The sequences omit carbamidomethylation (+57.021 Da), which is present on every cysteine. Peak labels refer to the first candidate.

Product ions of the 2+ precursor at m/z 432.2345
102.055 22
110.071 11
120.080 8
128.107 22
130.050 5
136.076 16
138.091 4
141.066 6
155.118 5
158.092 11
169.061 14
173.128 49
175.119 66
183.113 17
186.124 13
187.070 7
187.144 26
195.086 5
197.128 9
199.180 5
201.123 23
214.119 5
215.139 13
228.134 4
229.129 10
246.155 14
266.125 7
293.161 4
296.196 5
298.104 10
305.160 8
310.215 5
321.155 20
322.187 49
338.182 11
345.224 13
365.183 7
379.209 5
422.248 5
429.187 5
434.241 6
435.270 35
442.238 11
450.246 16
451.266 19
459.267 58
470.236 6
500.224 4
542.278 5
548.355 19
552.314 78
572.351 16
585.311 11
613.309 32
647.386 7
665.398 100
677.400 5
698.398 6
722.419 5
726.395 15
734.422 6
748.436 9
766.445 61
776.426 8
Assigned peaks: {"175.119": "y1", "322.187": "y2", "435.270": "y3", "102.055": "a1", "548.355": "y4", "169.061": "b2-H2O", "158.092": "y1-NH3", "298.104": "b3-H2O", "305.160": "y2-NH3", "120.080": "imm. F", "187.070": "b2", "734.422": "y6", "542.278": "b5", "677.400": "y5"}
Putative IDs:
1) EGELIFR (confidence 99%)
PTMs: none; Formula: C39H62N10O12; Mass error: -0.5 ppm; Cleavages seen: 6 of 6; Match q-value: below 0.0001; Species: Cupriavidus metallidurans; Measured neutral mass: 862.454 Da; Order taken from the database: none

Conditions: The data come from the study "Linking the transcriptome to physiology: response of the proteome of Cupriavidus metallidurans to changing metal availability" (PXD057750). Sample from Cupriavidus metallidurans CH34. Conditions of this sample: medium: Tris-buffered mineral salt medium with sodium gluconate. enzyme=trypsin. The instrument in this experiment was Orbitrap Exploris 480; ions were fragmented by HCD.